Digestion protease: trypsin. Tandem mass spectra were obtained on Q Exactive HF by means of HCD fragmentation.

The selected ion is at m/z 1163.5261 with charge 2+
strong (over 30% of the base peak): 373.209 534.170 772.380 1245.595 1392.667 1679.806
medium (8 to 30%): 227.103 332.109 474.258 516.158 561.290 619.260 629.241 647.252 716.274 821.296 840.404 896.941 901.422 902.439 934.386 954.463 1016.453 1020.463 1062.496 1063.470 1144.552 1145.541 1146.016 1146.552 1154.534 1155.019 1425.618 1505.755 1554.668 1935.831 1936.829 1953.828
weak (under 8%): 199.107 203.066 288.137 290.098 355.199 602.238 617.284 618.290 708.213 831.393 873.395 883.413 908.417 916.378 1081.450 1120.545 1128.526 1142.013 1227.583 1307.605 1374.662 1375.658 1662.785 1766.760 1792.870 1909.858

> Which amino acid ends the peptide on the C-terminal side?
K, lysine.

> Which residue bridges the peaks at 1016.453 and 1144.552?
The gap comes to 128.099. The residue that fits is lysine (K), residue mass 128.095.

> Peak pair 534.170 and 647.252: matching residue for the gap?
The two peaks differ by 113.082; this matches leucine or isoleucine (L/I), residue mass 113.084.

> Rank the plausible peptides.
{"SDSEDIC(pam)LFTKDEPNSTPEK": 0.90}

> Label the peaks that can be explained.
m/z 373.209: y3
m/z 772.380: y7
m/z 1392.667: y12
m/z 1245.595: y11
m/z 1679.806: y14
m/z 534.170: b5
m/z 1505.755: y13
m/z 1155.019: precursor-NH3^2
m/z 1554.668: b13
m/z 1016.453: y9
m/z 1144.552: y10
m/z 901.422: y8
m/z 896.941: y15^2
m/z 1062.496: y18^2
m/z 840.404: y14^2
m/z 647.252: b6
m/z 1425.618: b12
m/z 1154.534: precursor-H2O^2
m/z 821.296: b7
m/z 332.109: int(DSE)
m/z 474.258: y4
m/z 516.158: b5-H2O
m/z 1936.829: b17-NH3
m/z 1953.828: b17
m/z 227.103: int(EP)
m/z 954.463: y16^2
m/z 561.290: y5
m/z 619.260: a6
m/z 629.241: b6-H2O
m/z 934.386: b8
m/z 1935.831: b17-H2O
m/z 1081.450: b9
m/z 199.107: int(TP)
m/z 1662.785: y14-NH3
m/z 355.199: y3-H2O
m/z 1375.658: y12-NH3
m/z 290.098: b3
m/z 1227.583: y11-H2O
m/z 883.413: y8-H2O
m/z 288.137: int(IC(pam))
m/z 916.378: b8-H2O
m/z 203.066: b2
m/z 1374.662: y12-H2O
m/z 831.393: y14-H2O^2
m/z 1792.870: y15